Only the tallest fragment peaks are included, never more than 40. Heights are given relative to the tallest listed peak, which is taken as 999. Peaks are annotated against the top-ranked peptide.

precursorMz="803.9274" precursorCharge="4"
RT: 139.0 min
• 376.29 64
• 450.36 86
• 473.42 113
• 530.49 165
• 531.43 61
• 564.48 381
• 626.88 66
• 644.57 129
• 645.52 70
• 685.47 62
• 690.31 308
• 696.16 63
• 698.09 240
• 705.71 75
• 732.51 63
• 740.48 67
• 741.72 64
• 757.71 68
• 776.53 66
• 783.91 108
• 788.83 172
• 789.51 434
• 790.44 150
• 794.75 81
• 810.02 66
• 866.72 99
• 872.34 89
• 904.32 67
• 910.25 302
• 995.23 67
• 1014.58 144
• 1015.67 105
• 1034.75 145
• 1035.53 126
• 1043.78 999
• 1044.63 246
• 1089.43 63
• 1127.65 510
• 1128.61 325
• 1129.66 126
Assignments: y1+ +K[TMT6plex] 376.29, y2+ +P 473.42, y3+ +G 530.49, y4+ +N 644.57, y5+ +L 757.71, y13++ 810.02, y14++ +I 866.72, y15++ +S 910.25, y17++ +GI 995.23, y18++ +P 1043.78, b5+ 789.51, b7+ +PQ 1014.58, b8+ +I 1127.65, b8++ 564.48, b11++ +PGI 698.09, y5-NH3+ 740.48, y18-H2O++ 1034.75, y3+ 13C 531.43, y4+ 13C 645.52, b5+ 13C 790.44, b7+ 13C 1015.67, b8+ 13C 1128.61
Call: [TMT6plex]-MSLVEPQIPGISIPTDTSNMDLNGPK[TMT6plex]
Confidence in the match: 99%
Not ruled out: none found
Modified residues: a TMT 6/10/11-plex tag on the N-terminus and a TMT 6/10/11-plex tag on K26; Molecular formula: C134[13C]8H236N32[15N]2O45S2; Calculated monoisotopic mass: 3211.6874 Da; Mass error: -2.2 ppm; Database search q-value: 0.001; Protein match: Exosome complex exonuclease RRP44 (DIS3, Q9Y2L1); Species: Homo sapiens; Residues the ladder does not order: M1-E5, P6-Q7, G10-I11, P14-D21

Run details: Sampled organism(s): Homo sapiens. The protein sample was treated with trypsin for digestion. Spectra were recorded on Orbitrap Fusion Lumos using CID fragmentation. MS2 resolution: low (0.5 m/z tolerance).